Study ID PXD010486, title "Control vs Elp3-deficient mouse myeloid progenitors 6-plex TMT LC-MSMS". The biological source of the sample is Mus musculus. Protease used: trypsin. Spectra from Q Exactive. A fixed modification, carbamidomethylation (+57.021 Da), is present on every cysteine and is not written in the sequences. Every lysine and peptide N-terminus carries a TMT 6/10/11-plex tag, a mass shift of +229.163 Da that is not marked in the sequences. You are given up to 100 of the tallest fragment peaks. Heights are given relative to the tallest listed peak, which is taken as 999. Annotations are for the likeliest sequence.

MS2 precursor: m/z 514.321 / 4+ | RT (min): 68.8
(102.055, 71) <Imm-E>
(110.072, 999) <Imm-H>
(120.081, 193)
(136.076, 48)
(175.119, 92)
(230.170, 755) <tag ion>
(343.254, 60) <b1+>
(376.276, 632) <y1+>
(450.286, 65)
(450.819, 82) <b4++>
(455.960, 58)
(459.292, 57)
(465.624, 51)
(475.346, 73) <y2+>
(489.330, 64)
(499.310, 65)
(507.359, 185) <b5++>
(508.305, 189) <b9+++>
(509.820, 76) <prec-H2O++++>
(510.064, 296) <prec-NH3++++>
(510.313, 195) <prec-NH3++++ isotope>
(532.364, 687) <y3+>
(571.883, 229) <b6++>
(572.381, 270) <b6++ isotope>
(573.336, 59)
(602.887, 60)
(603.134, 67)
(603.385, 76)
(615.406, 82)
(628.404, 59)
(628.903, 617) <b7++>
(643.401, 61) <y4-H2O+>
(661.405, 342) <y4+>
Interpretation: IISKIENHEGVK
How sure: 99%
Chemical formula: C84[13C]12H163N20[15N]3O25; Calculated mass: 2053.2504 Da; Share of listed intensity explained: 84%; Backbone bonds with an ion: 9 of 11; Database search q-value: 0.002; Protein: Pyruvate kinase PKLR (Pklr, P53657); Position in protein: 310-321; Taxon: Mus musculus; Measured neutral mass: 2053.255 Da; Order not fixed by the main ion series: I2-K4